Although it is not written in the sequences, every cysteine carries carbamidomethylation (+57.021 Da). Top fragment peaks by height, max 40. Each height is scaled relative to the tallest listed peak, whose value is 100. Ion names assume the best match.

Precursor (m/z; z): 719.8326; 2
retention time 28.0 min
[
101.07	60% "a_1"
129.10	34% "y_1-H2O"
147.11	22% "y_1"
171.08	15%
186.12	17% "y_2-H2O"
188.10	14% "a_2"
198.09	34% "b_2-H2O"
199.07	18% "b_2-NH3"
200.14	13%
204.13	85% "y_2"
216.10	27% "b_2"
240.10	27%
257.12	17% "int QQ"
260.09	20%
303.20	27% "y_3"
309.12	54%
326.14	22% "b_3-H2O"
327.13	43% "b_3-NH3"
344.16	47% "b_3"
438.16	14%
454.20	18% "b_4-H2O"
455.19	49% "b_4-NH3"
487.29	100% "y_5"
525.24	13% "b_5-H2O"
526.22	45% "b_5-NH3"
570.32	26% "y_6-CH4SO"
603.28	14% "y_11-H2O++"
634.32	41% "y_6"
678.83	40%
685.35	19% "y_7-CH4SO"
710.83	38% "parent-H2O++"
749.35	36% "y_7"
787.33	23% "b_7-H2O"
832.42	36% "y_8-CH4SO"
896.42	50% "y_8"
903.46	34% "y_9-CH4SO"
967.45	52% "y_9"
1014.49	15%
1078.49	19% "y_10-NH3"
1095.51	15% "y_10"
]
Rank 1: QSQQAFDM[+15.9949]PSVGK
Probability: 0.99
Lower-ranked matches: none found
Theoretical neutral mass: 1437.6558 Da
Bond coverage: 10 of 12
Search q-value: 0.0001
Stretches of unproven order: Q1-S2, P9-S10

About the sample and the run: Organism of origin: Moorella thermoacetica ATCC 39073. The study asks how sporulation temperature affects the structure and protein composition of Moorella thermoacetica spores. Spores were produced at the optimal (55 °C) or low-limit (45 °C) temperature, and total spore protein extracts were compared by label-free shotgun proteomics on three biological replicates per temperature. The sample: strain: ATCC 39073; material: spores; treatment: sporulation at 55 °C; medium: meat liver agar; extract: total spore protein extract. Proteolysis was carried out with trypsin. Acquisition details: instrument Exactive Plus, fragmentation HCD.